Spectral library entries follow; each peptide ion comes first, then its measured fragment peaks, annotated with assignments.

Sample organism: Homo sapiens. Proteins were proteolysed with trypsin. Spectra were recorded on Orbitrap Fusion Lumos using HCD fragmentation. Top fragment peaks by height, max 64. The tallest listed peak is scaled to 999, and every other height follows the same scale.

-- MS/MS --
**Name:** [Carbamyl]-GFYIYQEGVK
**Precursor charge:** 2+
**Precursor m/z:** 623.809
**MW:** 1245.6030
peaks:
mz 120.081 intens 556 immonium F, mz 129.102 intens 35 y1-H2O, mz 130.086 intens 28 y1-NH3, mz 136.076 intens 460 immonium Y, mz 147.113 intens 68 y1
mz 157.133 intens 12, mz 175.119 intens 11, mz 177.102 intens 59, mz 178.240 intens 150, mz 178.245 intens 49
mz 187.144 intens 10, mz 201.123 intens 31, mz 203.066 intens 16, mz 205.097 intens 16, mz 220.108 intens 49 a2
mz 229.118 intens 11, mz 246.181 intens 24 y2, mz 248.103 intens 348 b2, mz 249.159 intens 153 internal-YI-CO, mz 258.108 intens 12 internal-QE
mz 274.103 intens 17, mz 277.154 intens 46 internal-YI, mz 283.144 intens 63 internal-FY-CO, mz 292.129 intens 38 internal-YQ, mz 303.202 intens 96 y3
mz 311.139 intens 30 internal-FY, mz 315.129 intens 11 internal-QEG, mz 368.160 intens 57, mz 369.177 intens 12, mz 383.171 intens 116 a3
mz 397.172 intens 19, mz 411.166 intens 323 b3, mz 414.198 intens 18 internal-QEGV, mz 414.235 intens 23 y4-H2O, mz 421.171 intens 21 internal-YQE
mz 432.245 intens 125 y4, mz 478.193 intens 21 internal-YQEG, mz 524.250 intens 70 b4, mz 542.293 intens 35 y5-H2O, mz 543.277 intens 51 y5-NH3
mz 549.266 intens 31, mz 560.303 intens 118 y5, mz 577.261 intens 28, mz 591.277 intens 16, mz 593.299 intens 14
mz 614.821 intens 15, mz 688.328 intens 15, mz 690.345 intens 17, mz 697.317 intens 10, mz 705.355 intens 16 y6-H2O
mz 706.336 intens 13 y6-NH3, mz 723.366 intens 999 y6, mz 754.341 intens 10, mz 818.440 intens 11 y7-H2O, mz 819.423 intens 18 y7-NH3
mz 836.450 intens 679 y7, mz 999.513 intens 402 y8, mz 1018.548 intens 20, mz 1146.578 intens 10 y9
Probability correct: 0.85

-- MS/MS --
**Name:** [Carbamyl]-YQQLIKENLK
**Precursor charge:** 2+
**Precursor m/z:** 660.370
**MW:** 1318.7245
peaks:
mz 120.081 intens 243, mz 127.086 intens 80, mz 129.102 intens 260 y1-H2O, mz 136.076 intens 262 immonium Y, mz 147.113 intens 201 y1
mz 171.076 intens 82, mz 175.119 intens 126, mz 178.238 intens 85, mz 178.243 intens 729, mz 179.081 intens 187 a1
mz 181.097 intens 86, mz 183.149 intens 129, mz 187.144 intens 124, mz 201.123 intens 88, mz 207.076 intens 102 b1
mz 211.144 intens 84, mz 213.087 intens 141, mz 257.124 intens 109, mz 260.197 intens 98 y2, mz 292.129 intens 255
mz 302.062 intens 118, mz 328.169 intens 81, mz 335.135 intens 192 b2, mz 340.186 intens 102, mz 362.156 intens 256
mz 374.240 intens 113 y3, mz 387.116 intens 80, mz 406.121 intens 132, mz 420.187 intens 129, mz 434.116 intens 450
mz 463.194 intens 312 b3, mz 476.163 intens 129, mz 483.173 intens 85, mz 484.792 intens 95 y8-NH3²⁺, mz 485.272 intens 100 y4-H2O
mz 500.199 intens 866, mz 503.282 intens 127 y4, mz 518.210 intens 194, mz 519.205 intens 111, mz 539.816 intens 95
mz 547.163 intens 120, mz 548.329 intens 215 y9-H2O²⁺, mz 548.822 intens 277 y9-NH3²⁺, mz 557.335 intens 209 y9²⁺, mz 571.236 intens 82
mz 576.277 intens 197 b4, mz 589.210 intens 106, mz 589.247 intens 269, mz 621.347 intens 100, mz 630.353 intens 91
mz 631.377 intens 371 y5, mz 638.866 intens 999, mz 651.856 intens 215 precursor-NH3²⁺, mz 689.359 intens 109 b5, mz 744.460 intens 476 y6
mz 857.544 intens 445 y7, mz 865.348 intens 116, mz 950.530 intens 95, mz 951.534 intens 155, mz 968.577 intens 149 y8-NH3
mz 985.603 intens 374 y8, mz 1039.021 intens 80, mz 1060.543 intens 79 b8, mz 1113.663 intens 86 y9
Probability correct: 0.90

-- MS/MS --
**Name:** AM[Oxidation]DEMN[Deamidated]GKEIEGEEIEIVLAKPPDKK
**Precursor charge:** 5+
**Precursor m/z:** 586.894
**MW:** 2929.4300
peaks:
mz 173.092 intens 192, mz 175.090 intens 120, mz 178.239 intens 183, mz 178.244 intens 376, mz 185.165 intens 373 internal-IV-CO
mz 187.071 intens 203 internal-EG, mz 197.128 intens 221, mz 213.160 intens 175 internal-IV, mz 215.139 intens 345 internal-EI-CO, mz 219.079 intens 176 b2
mz 241.081 intens 116, mz 243.134 intens 479 internal-EI, mz 275.207 intens 483 y2, mz 298.103 intens 116 internal-EGE-H2O, mz 316.114 intens 149 internal-EGE
mz 334.107 intens 124 b3, mz 342.202 intens 121 internal-EIV, mz 357.151 intens 241, mz 392.239 intens 128 y7²⁺, mz 399.187 intens 125
mz 428.737 intens 248, mz 438.235 intens 156 internal-KPPD, mz 448.782 intens 480 y8²⁺, mz 456.220 intens 206, mz 457.248 intens 120
mz 463.149 intens 282 b4, mz 498.316 intens 547 y9²⁺, mz 513.772 intens 639, mz 544.332 intens 745, mz 551.246 intens 132
mz 554.858 intens 588 y10²⁺, mz 569.256 intens 145, mz 583.299 intens 431, mz 584.340 intens 817 y5, mz 594.190 intens 148 b5
mz 610.373 intens 195 y11-H2O²⁺, mz 619.379 intens 999 y11²⁺, mz 635.310 intens 128, mz 661.765 intens 144 b12²⁺, mz 675.921 intens 358 y12²⁺
mz 676.422 intens 375 y12²⁺ 13C, mz 712.434 intens 205 y6, mz 726.286 intens 154 b13²⁺, mz 726.789 intens 164 b13²⁺ 13C, mz 726.876 intens 132
mz 727.377 intens 141, mz 727.867 intens 251, mz 729.345 intens 155, mz 731.436 intens 176 y13-H2O²⁺, mz 740.373 intens 208
mz 740.442 intens 265 y13²⁺, mz 740.943 intens 298 y13²⁺ 13C, mz 759.414 intens 235, mz 783.472 intens 328 y7, mz 790.807 intens 258 b14²⁺
mz 793.868 intens 160, mz 845.424 intens 121, mz 896.555 intens 432 y8, mz 913.487 intens 312, mz 995.622 intens 211 y9
mz 1009.490 intens 118, mz 1023.375 intens 154 b9, mz 1080.527 intens 129, mz 1137.461 intens 120
Probability correct: 0.90